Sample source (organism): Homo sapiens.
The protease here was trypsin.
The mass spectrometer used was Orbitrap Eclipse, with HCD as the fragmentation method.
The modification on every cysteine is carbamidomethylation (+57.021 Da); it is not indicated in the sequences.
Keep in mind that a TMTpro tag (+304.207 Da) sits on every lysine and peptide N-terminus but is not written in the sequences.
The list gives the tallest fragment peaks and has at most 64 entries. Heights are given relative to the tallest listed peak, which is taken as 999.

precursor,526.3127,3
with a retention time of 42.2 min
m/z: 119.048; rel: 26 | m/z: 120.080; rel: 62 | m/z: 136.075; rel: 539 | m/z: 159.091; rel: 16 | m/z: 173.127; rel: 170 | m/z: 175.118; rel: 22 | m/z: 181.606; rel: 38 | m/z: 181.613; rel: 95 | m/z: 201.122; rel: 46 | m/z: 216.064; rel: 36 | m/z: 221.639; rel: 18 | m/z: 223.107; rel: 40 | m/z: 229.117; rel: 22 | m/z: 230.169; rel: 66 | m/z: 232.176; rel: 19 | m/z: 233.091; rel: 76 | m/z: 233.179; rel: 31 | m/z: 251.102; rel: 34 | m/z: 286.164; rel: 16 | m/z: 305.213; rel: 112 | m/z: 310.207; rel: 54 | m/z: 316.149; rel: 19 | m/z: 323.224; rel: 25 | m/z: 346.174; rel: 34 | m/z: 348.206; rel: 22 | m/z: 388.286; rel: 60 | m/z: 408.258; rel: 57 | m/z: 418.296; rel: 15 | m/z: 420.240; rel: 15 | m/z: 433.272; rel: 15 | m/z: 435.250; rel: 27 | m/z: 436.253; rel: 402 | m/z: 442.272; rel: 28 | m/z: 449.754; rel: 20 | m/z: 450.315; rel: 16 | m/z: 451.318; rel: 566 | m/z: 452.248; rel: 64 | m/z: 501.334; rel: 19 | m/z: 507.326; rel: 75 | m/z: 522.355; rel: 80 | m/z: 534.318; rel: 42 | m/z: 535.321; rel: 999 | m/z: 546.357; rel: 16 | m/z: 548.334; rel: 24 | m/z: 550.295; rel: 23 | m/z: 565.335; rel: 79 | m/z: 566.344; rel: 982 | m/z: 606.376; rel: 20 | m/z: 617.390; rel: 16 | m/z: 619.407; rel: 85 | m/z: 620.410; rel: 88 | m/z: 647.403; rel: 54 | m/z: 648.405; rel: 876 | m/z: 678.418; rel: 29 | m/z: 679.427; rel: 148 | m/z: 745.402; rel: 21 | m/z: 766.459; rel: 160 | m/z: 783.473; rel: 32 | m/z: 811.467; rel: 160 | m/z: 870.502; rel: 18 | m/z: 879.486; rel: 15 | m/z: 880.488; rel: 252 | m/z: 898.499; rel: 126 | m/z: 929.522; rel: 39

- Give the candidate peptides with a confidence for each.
  * MVIYSIDK (99%)

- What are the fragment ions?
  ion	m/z
immonium Y	136.08
internal SI-28	173.13
internal SI	201.12
internal YS-28	223.11
internal ID	229.12
internal YS-18	233.09
internal YS	251.10
cleaved tag	305.21
internal SID	316.15
y6^3	348.21
a1	408.26
b1	436.25
y1	451.32
a2	507.33
b2	535.32
y2-18	548.33
y2	566.34
a3	620.41
b3	648.41
y3	679.43
y4	766.46
a4	783.47
b4	811.47
a5	870.50
b5-18	880.49
b5	898.50
y5	929.52